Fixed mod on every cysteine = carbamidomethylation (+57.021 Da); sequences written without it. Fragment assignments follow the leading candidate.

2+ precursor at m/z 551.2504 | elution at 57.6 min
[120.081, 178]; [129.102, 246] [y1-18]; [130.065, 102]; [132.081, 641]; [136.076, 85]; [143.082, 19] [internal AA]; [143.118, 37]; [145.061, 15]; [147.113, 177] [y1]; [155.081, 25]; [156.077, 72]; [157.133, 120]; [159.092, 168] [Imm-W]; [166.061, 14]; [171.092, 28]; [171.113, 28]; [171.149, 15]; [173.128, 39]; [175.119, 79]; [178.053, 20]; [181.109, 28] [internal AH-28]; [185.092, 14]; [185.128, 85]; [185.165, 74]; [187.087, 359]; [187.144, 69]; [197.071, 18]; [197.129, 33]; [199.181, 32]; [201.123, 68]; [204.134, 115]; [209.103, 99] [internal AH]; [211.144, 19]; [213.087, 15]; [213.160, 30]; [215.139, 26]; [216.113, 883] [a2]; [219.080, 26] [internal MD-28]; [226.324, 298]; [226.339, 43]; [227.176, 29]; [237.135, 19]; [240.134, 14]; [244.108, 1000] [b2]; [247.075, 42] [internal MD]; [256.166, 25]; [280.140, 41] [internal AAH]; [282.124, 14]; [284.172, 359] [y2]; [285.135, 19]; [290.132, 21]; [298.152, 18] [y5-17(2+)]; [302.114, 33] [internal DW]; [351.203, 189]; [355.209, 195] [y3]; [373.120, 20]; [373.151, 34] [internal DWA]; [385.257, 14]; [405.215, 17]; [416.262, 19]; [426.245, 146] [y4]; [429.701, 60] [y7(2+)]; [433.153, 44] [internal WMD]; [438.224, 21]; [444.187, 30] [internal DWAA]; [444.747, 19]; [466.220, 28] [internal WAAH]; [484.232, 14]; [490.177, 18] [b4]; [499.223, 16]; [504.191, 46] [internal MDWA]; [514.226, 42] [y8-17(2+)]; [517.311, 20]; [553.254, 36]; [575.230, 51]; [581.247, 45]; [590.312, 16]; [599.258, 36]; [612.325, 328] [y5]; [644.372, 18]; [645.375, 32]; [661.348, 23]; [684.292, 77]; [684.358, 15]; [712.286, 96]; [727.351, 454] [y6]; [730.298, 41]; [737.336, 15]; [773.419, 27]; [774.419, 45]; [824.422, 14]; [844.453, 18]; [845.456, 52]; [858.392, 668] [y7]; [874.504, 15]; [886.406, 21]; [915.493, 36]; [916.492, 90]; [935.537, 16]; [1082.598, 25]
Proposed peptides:
- GWMDWAAHK (confidence 0.99)
Mods: none; Molecular formula: C51H68N14O12S; Theoretical neutral mass: 1100.4862 Da; Mass error: +0.1 ppm; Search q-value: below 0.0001; From protein: Protein NDRG2 (Ndrg2, Q8VBU2); Residues: 177-185

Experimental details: Derived from Rattus norvegicus. Sample conditions: strain: Brown Norway; material: visual cortex; treatment: orchiectomy. For digestion, trypsin was used. The data come from Orbitrap Exploris 480.